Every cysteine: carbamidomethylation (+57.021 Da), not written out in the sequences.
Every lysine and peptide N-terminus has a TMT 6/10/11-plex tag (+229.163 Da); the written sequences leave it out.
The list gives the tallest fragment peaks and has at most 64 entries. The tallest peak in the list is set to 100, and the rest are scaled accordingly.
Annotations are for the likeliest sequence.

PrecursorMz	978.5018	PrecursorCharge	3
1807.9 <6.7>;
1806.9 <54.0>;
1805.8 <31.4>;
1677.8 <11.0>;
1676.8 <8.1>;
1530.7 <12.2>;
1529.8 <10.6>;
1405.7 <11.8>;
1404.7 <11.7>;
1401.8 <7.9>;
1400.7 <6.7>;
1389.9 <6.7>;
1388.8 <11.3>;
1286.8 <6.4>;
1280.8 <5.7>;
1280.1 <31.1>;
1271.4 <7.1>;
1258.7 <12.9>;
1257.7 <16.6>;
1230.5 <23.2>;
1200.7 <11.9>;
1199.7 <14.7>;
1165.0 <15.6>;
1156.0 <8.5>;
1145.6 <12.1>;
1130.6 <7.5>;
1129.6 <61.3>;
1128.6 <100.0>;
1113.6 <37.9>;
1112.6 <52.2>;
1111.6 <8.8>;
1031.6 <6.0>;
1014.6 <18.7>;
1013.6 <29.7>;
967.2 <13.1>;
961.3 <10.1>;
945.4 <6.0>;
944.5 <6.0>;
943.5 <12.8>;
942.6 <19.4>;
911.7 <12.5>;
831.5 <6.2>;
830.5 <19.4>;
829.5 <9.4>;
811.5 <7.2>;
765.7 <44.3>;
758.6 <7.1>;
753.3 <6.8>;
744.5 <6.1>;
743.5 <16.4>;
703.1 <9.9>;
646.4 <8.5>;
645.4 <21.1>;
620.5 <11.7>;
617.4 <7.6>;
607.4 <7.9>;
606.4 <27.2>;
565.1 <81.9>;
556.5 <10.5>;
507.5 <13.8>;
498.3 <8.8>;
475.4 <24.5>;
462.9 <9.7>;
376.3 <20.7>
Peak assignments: 376.3: y1 +K; 475.4: y2 +V; 606.4: y3 +M; 743.5: y4 +H; 830.5: y5 +S; 1031.6: y7 +SN; 1128.6: y8 +P; 565.1: y8++; 1257.7: y9 +E; 1404.7: y10 +F; 911.7: y14++; 961.3: y15++ +V; 498.3: b3 +PGN; 645.4: b4 +F; 829.5: b6 +PS; 942.6: b7 +L; 1013.6: b8 +A; 1112.6: b9 +V; 1199.7: b10 +S; 1286.8: b11 +S; 1400.7: b12 +N; 1529.8: b13 +E; 765.7: b13++; 1676.8: b14 +F; 1805.8: b15 +E; 1165.0: b20++; 1230.5: b21++ +M; 1280.1: b22++ +V; 1111.6: y8-NH3; 758.6: y11-H2O++; 811.5: b6-H2O; 617.4: a4; 507.5: b8++ or y7-H2O++; 607.4: y3 13C; 646.4: b4 13C; 744.5: y4 13C; 831.5: y5 13C; 943.5: b7 13C; 1113.6: b9 13C; 1129.6: y8 13C; 1200.7: b10 13C; 1258.7: y9 13C; 1405.7: y10 13C; 1530.7: b13 13C
Likeliest peptide: PGNFPSLAVSSNEFEPSNSHMVK - confident
Cleavages seen: 18 of 22
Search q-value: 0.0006
Protein match: Polycomb protein SUZ12 (SUZ12, Q15022)
Measured neutral mass: 2932.484 Da
Residues whose order the peaks leave open: P1-N3, P5-S6, S17-N18

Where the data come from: Derived from Homo sapiens. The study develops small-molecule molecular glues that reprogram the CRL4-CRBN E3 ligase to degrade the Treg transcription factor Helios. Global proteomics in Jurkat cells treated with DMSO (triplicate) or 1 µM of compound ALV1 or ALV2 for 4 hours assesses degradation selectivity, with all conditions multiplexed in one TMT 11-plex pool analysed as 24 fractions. Sample details: run type: fraction series; strain: Jurkat; material: cells; health: T-cell acute lymphoblastic leukemia cell line; time: 4 hours; tmt channels: vehicle (DMSO) x3, ALV1 1 µM, ALV2 1 µM; fraction: 7. Digested with trypsin. Fragmentation: CID; instrument: Orbitrap Fusion Lumos. MS2 resolution: low (0.5 m/z tolerance).